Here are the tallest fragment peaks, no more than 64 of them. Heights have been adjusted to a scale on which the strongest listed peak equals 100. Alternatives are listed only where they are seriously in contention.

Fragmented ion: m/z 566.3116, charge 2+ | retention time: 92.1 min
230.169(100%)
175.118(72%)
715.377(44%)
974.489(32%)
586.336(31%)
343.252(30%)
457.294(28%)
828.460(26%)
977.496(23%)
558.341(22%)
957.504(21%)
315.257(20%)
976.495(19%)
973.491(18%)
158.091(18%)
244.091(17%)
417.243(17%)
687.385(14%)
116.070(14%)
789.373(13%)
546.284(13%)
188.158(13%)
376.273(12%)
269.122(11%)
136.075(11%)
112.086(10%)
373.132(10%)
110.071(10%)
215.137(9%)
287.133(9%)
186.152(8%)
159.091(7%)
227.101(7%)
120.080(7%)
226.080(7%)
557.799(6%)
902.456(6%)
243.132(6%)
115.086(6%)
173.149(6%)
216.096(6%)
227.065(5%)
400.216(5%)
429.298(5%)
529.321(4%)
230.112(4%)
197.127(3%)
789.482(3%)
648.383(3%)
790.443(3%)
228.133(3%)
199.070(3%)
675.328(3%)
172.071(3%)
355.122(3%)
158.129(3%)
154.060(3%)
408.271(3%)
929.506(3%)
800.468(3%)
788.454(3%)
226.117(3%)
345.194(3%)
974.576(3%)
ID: [+229.1629]-INEEIER
Match confidence: low
Next best: [+229.1629]-LNEELER - low
The sequence fits with Ile and with Leu.
Explained peaks (top candidate): imm(R-NH3) = 112.086 | y1-NH3 = 158.091 | y1 = 175.118 | int(EI-CO) = 215.137 | int(NE-CO) = 216.096 | int(NE-H2O) = 226.080 | whole tag = 230.169 | int(EI) = 243.132 | int(NE) = 244.091 | y2-NH3 = 287.133 | a1 = 315.257 | b1 = 343.252 | int(NEE-H2O) = 355.122 | int(NEE) = 373.132 | y3-NH3 = 400.216 | y3 = 417.243 | a2 = 429.298 | b2 = 457.294 | y4 = 546.284 | parent-NH3^2+ = 557.799 | a3 = 558.341 | b3 = 586.336 | y5 = 675.328 | a4 = 687.385 | b4 = 715.377 | y6 = 789.373 | a5 = 800.468 | b5 = 828.460 | a6 = 929.506 | b6 = 957.504

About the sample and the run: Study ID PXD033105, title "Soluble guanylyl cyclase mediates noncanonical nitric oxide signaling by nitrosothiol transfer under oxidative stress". Species in the dataset: Mus musculus and Rattus norvegicus. The enzyme used for digestion was trypsin. Instrument = Q Exactive HF.